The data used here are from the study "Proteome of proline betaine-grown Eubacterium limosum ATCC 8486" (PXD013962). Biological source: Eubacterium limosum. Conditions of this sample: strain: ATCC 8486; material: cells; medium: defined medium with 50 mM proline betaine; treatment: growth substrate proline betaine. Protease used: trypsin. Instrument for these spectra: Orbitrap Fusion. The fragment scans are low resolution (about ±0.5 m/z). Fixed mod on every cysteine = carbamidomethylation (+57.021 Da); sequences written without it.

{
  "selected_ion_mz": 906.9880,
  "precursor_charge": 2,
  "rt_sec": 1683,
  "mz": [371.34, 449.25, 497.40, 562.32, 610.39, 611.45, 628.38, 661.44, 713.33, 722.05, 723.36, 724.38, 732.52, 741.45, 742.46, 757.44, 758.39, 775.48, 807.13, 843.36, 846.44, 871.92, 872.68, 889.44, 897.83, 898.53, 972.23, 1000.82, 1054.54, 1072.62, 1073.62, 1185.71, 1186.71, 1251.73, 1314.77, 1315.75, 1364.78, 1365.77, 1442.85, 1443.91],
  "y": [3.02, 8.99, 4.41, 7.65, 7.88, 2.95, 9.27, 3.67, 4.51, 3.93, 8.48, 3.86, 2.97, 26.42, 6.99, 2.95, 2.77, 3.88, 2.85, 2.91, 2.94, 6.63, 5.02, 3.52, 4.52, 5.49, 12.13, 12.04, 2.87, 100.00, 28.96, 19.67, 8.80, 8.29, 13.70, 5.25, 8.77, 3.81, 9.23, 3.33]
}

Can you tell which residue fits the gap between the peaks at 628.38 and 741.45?
Measured gap 113.07 versus residue mass 113.08: a match to leucine or isoleucine (L/I).

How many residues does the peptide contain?
18 residues long.

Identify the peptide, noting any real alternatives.
ISAVQELPENAVIGTGSK (confident)

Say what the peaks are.
371.34 (b4+) | 449.25 (y5+) | 562.32 (y6+) | 610.39 (b6-H2O+) | 628.38 (b6+) | 661.44 (y7+) | 722.05 (y14++) | 723.36 (b7-H2O+) | 732.52 (y8+) | 741.45 (b7+) | 742.46 (b7+ isotope) | 807.13 (y16++) | 846.44 (y9+) | 1054.54 (y11-H2O+) | 1072.62 (y11+) | 1073.62 (y11+ isotope) | 1185.71 (y12+) | 1186.71 (y12+ isotope) | 1251.73 (b12+) | 1314.77 (y13+) | 1315.75 (y13+ isotope) | 1364.78 (b13+) | 1365.77 (b13+ isotope) | 1442.85 (y14+) | 1443.91 (y14+ isotope)

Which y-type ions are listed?
y5, y6, y7, y8, y9, y11, y12, y13, y14 and y16.